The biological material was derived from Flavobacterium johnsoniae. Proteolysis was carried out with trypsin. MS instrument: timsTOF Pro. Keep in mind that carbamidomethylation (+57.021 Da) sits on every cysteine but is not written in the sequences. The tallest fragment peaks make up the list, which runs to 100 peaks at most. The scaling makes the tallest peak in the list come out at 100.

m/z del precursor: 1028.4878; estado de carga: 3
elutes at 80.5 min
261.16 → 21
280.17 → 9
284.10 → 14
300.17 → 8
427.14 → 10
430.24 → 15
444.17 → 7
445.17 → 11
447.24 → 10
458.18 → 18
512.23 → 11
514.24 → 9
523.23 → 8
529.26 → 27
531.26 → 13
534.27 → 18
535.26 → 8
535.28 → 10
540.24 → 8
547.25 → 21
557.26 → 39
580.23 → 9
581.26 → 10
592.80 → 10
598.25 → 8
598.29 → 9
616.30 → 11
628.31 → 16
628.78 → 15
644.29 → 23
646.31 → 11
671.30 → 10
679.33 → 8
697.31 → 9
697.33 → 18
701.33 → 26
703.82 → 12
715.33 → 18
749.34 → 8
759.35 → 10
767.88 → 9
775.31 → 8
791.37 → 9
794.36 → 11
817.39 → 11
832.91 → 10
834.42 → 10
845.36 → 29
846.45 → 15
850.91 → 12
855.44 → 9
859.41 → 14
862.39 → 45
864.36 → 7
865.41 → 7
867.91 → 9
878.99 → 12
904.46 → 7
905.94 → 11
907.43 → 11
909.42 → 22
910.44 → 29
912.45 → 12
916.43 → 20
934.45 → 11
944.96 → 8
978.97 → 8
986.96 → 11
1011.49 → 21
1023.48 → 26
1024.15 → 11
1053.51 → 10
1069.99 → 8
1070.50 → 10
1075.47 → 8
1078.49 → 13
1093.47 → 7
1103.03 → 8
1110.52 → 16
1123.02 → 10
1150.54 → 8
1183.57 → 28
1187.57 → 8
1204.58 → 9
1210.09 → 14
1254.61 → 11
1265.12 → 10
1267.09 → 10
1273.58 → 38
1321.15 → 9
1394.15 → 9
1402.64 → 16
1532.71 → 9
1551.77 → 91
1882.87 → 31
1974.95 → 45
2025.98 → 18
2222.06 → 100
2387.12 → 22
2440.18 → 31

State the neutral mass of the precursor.
It comes to 3082.442 Da, via (m/z − 1.00728) × 3.

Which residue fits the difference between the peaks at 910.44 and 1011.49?
The separation is 101.05, consistent with threonine (T) at residue mass 101.05.

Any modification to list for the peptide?
The answer is no.

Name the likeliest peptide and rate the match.
VDDNLSAFTFYQMPVTAATTNVYSWNK, 0.99

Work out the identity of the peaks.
{"y(2)": 261.16, "b(4)-NH3": 427.14, "b(4)": 444.17, "y(3)": 447.24, "a(5)": 529.26, "y(4)": 534.27, "b(5)-NH3": 540.24, "b(5)": 557.26, "a(6)": 616.30, "b(6)": 644.29, "b(7)-H2O": 697.31, "y(5)": 697.33, "b(7)": 715.33, "y(14)-NH3(2+)": 767.88, "y(15)-H2O(2+)": 832.91, "b(8)-NH3": 845.36, "b(8)": 862.39, "y(16)(2+)": 905.94, "y(7)": 910.44, "y(17)-NH3(2+)": 978.97, "y(8)": 1011.49, "b(10)-NH3": 1093.47, "y(19)-NH3(2+)": 1103.03, "b(10)": 1110.52, "y(10)": 1183.57, "y(11)": 1254.61, "b(11)": 1273.58, "y(14)": 1551.77, "b(17)-H2O": 1882.87, "y(19)": 2222.06, "b(22)": 2387.12, "y(21)": 2440.18}

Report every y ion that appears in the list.
y2, y3, y4, y5, y7, y8, y10, y11, y14, y16, y19 and y21.

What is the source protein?
RagB/SusD domain protein (Fjoh_4815, A5FAF6), residues 84 to 110.

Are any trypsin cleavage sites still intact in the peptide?
None.

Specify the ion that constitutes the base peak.
That peak, m/z 2222.06, is y(19): the last 19 residues (TFYQMPVTAATTNVYSWNK), charge 1+.